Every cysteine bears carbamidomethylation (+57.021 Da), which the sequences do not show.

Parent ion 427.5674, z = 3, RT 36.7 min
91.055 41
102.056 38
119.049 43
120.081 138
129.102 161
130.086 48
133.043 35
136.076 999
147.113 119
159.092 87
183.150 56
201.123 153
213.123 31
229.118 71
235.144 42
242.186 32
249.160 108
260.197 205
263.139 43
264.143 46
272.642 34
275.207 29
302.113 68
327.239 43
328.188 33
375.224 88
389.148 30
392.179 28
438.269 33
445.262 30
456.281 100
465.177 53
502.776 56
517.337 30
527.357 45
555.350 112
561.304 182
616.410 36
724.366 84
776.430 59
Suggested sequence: YLDLCVELKK (99%)
Modifications: only the fixed ones
Elemental formula: C58H97N13O17S
Mass error: -3.3 ppm
Backbone bonds with an ion: 7 of 9
Order taken from the database: Y1-L2, E7-L8
Fragment matches: 102.06: Imm-E | 129.10: y1-H2O | 130.09: y1-NH3 | 133.04: Imm-C(cam) | 136.08: Imm-Y | 147.11: y1 | 201.12: internal LD-CO | 229.12: internal LD | 242.19: internal LK | 249.16: a2 | 275.21: y2 | 389.15: internal DLC | 392.18: b3 | 445.26: y7++ | 502.78: y8++ | 517.34: y4 | 616.41: y5 | 776.43: y6

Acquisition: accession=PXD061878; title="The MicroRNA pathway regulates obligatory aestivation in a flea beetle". This one is from Psylliodes chrysocephalus. Recorded for this sample: material: whole body, adult females (pool of 4). Digestion of the proteins employed trypsin. Acquisition details: instrument Q Exactive, fragmentation HCD.